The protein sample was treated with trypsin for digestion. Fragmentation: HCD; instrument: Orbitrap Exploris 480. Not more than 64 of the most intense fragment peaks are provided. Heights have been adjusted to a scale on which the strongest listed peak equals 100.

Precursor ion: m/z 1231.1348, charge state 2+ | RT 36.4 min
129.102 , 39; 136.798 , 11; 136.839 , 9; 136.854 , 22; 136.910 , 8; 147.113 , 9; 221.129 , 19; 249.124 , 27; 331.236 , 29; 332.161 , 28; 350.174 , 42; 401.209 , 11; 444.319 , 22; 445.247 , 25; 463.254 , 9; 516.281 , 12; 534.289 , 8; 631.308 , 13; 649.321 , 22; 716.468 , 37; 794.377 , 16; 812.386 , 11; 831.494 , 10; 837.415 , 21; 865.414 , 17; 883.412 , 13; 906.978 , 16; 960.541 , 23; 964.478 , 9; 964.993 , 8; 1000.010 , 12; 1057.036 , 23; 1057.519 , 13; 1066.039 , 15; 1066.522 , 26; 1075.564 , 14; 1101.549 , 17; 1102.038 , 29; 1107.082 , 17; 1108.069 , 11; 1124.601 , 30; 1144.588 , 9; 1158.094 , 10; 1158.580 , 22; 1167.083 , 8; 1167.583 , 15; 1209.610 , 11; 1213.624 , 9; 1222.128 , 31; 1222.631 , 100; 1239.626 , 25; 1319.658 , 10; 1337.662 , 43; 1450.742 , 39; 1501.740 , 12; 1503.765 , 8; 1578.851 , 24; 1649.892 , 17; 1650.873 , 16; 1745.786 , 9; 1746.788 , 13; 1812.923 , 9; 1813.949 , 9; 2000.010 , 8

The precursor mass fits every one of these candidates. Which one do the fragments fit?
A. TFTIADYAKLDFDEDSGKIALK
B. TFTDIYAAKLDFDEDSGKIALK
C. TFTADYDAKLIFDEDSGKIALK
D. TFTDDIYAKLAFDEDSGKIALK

Option A.

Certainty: 0.99
Peak identities: 129.102 [y(1)-H2O] | 147.113 [y(1)] | 221.129 [a(2)] | 249.124 [b(2)] | 331.236 [y(3)] | 332.161 [b(3)-H2O] | 350.174 [b(3)] | 444.319 [y(4)] | 445.247 [b(4)-H2O] | 463.254 [b(4)] | 516.281 [b(5)-H2O] | 534.289 [b(5)] | 631.308 [b(6)-H2O] | 649.321 [b(6)] | 716.468 [y(7)] | 794.377 [b(7)-H2O] | 812.386 [b(7)] | 831.494 [y(8)] | 865.414 [b(8)-H2O] | 883.412 [b(8)] | 906.978 [y(16)^2] | 960.541 [y(9)] | 964.478 [y(17)^2] | 1000.010 [y(18)^2] | 1057.519 [b(19)-NH3^2] | 1075.564 [y(10)] | 1101.549 [b(20)^2] | 1107.082 [y(20)^2] | 1124.601 [b(10)] | 1158.094 [b(21)^2] | 1222.128 [precursor-H2O^2] | 1222.631 [y(11)] | 1239.626 [b(11)] | 1319.658 [y(12)-H2O] | 1337.662 [y(12)] | 1450.742 [y(13)] | 1501.740 [b(13)] | 1578.851 [y(14)] | 1649.892 [y(15)] | 1745.786 [b(15)] | 1746.788 [b(15) 13C] | 1812.923 [y(16)]